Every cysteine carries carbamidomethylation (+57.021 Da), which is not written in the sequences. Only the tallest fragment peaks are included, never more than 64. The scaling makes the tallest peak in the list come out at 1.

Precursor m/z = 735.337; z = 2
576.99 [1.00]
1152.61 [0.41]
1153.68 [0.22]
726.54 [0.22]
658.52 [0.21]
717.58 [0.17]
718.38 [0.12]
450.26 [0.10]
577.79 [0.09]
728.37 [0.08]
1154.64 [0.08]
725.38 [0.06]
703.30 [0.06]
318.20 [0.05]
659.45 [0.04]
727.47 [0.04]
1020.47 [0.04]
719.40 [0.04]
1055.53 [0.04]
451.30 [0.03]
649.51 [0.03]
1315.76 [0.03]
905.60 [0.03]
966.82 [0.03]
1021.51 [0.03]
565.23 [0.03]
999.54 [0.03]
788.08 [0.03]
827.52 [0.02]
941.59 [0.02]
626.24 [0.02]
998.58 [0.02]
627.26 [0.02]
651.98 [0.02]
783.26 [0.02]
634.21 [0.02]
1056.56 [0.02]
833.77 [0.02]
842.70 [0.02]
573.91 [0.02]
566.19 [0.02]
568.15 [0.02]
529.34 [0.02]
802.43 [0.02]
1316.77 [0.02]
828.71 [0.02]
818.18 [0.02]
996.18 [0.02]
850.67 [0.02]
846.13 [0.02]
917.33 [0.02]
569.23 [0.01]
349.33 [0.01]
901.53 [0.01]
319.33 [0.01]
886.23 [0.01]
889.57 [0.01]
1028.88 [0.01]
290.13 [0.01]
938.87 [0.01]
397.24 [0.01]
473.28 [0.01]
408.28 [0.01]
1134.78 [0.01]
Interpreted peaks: 318.20 b3 | 450.26 y4 | 451.30 y4 isotope | 565.23 y5 | 576.99 y11^2+ | 626.24 b7-NH3 | 658.52 y12^2+ | 725.38 b8-NH3 | 726.54 precursor-H2O^2+ | 728.37 y6 | 827.52 y7 | 828.71 y7 isotope | 905.60 b9 | 941.59 y8 | 998.58 y9 | 1020.47 b10 | 1021.51 b10 isotope | 1055.53 y10 | 1056.56 y10 isotope | 1152.61 y11 | 1153.68 y11 isotope | 1315.76 y12 | 1316.77 y12 isotope
Sequences that fit:
1. GPYPGGNVYDTSSR: confident
PTMs: none
Chemical formula: C63H92N18O23
Theoretical neutral mass: 1468.6583 Da
Matched intensity: 69%
Cleavages seen: 9 of 13
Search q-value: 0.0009
Order not fixed by the main ion series: G1-P2, T11-R14

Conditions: The sample originates from Arabidopsis thaliana. Protein cleavage by trypsin. The peptides were measured on LTQ Orbitrap Velos. Low-resolution MS/MS; allow 0.5 m/z on fragment masses.